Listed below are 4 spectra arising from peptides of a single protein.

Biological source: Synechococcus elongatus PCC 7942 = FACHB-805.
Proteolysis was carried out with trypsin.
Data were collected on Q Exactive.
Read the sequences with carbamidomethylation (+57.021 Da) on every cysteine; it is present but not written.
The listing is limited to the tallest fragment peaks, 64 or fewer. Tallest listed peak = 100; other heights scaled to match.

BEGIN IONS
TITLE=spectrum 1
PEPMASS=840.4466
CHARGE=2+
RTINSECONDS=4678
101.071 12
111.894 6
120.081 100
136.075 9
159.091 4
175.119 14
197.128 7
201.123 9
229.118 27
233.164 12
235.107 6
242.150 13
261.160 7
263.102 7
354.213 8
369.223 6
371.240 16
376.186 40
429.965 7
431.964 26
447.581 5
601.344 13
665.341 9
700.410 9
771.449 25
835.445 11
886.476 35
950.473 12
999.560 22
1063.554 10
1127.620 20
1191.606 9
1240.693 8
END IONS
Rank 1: LDFLQLDAVFM(ox)PVR
How sure: high, 99%
Annotation:
* 175.119 = y1 +R
* 371.240 = y3 +PV
* 665.341 = y5 +FM(ox)
* 835.445 = y7 +AV
* 950.473 = y8 +D
* 1063.554 = y9 +L
* 1191.606 = y10 +Q
* 229.118 = b2 +LD
* 376.186 = b3 +F
* 354.213 = y3-NH3
* 601.344 = y5-CH4SO
* 700.410 = y6-CH4SO
* 771.449 = y7-CH4SO
* 886.476 = y8-CH4SO
* 999.560 = y9-CH4SO
* 1127.620 = y10-CH4SO
* 1240.693 = y11-CH4SO
* 201.123 = a2
* 197.128 = internal-PV
* 233.164 = internal-FL-CO
* 235.107 = internal-DF-CO
* 242.150 = internal-LQ
* 261.160 = internal-FL
* 263.102 = internal-DF
* 101.071 = immonium Q
* 120.081 = immonium F

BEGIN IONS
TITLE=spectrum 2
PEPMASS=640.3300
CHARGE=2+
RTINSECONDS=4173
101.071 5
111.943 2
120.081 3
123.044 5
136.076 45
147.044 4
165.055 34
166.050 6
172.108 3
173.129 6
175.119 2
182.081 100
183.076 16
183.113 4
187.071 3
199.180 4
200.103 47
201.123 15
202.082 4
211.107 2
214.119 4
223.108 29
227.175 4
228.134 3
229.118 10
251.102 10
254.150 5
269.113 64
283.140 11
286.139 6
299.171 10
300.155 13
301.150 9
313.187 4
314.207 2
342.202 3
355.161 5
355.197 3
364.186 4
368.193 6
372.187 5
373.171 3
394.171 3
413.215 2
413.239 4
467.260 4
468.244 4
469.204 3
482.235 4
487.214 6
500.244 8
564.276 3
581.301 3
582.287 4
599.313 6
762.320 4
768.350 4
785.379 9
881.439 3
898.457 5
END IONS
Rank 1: AQVNSVADLLSY
How sure: high, 99%
Annotation:
* 182.081 = y1 +Y
* 269.113 = y2 +S
* 200.103 = b2 +AQ
* 299.171 = b3 +V
* 413.215 = b4 +N
* 500.244 = b5 +S
* 599.313 = b6 +V
* 785.379 = b8 +AD
* 898.457 = b9 +L
* 251.102 = y2-H2O
* 364.186 = y3-H2O
* 183.076 = b2-NH3
* 482.235 = b5-H2O
* 581.301 = b6-H2O
* 582.287 = b6-NH3
* 768.350 = b8-NH3
* 881.439 = b9-NH3
* 172.108 = a2
* 173.129 = internal-LS-CO
* 183.113 = internal-LS-H2O
* 187.071 = internal-AD
* 199.180 = internal-LL-CO
* 201.123 = internal-LS
* 202.082 = internal-NS
* 214.119 = internal-VN
* 227.175 = internal-LL
* 228.134 = internal-QV
* 229.118 = internal-DL
* 283.140 = internal-VNS-H2O
* 286.139 = internal-VAD
* 300.155 = internal-ADL
* 301.150 = internal-VNS
* 314.207 = internal-LLS
* 342.202 = internal-DLL
* 372.187 = internal-NSVA
* 373.171 = internal-SVAD
* 413.239 = internal-ADLL
* 101.071 = immonium Q
* 136.076 = immonium Y

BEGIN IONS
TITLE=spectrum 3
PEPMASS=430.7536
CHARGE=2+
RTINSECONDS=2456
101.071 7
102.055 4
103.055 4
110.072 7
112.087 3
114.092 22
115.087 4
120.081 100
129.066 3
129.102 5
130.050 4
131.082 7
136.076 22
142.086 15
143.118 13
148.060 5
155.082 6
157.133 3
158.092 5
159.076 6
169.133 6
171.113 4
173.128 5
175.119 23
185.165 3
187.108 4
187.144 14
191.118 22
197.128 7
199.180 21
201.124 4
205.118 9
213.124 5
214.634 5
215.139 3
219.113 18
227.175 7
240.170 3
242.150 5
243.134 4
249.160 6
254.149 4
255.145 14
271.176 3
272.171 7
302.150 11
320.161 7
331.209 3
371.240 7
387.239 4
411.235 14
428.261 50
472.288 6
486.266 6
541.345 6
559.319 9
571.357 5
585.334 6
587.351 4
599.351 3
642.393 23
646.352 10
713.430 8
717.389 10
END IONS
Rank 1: FATIPGVR
How sure: high, 99%
Annotation:
* 175.119 = y1 +R
* 331.209 = y3 +GV
* 428.261 = y4 +P
* 214.634 = y4++
* 541.345 = y5 +I
* 271.176 = y5++
* 642.393 = y6 +T
* 713.430 = y7 +A
* 219.113 = b2 +FA
* 320.161 = b3 +T
* 158.092 = y1-NH3
* 411.235 = y4-NH3
* 302.150 = b3-H2O
* 191.118 = a2
* 155.082 = internal-PG
* 187.144 = internal-TI-CO
* 197.128 = internal-TI-H2O
* 215.139 = internal-TI
* 254.149 = internal-PGV
* 112.087 = immonium R-NH3
* 120.081 = immonium F

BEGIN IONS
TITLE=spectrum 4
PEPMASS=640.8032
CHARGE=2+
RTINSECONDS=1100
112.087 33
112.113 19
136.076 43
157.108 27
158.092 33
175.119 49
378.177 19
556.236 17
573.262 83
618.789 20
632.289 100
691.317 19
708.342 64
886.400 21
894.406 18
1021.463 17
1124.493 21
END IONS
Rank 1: RTEADQGQYGR
How sure: high, 99%
Annotation:
* 175.119 = y1 +R
* 708.342 = y6
* 894.406 = y8 +AD
* 1124.493 = y10 +TE
* 573.262 = b5
* 886.400 = b8 +QGQ
* 157.108 = y1-H2O
* 158.092 = y1-NH3
* 378.177 = y3-NH3
* 691.317 = y6-NH3
* 556.236 = b5-NH3
* 632.289 = precursor-NH3++
* 112.087 = immonium R-NH3
* 136.076 = immonium Y

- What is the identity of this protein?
  DNA-directed RNA polymerase subunit alpha (rpoA, Q31L30).

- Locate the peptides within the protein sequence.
  RTEADQGQYGR (11-21), FATIPGVR (64-71), LDFLQLDAVFMPVR (160-173), AQVNSVADLLSY (262-273).

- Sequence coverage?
  45/309 residues (15%).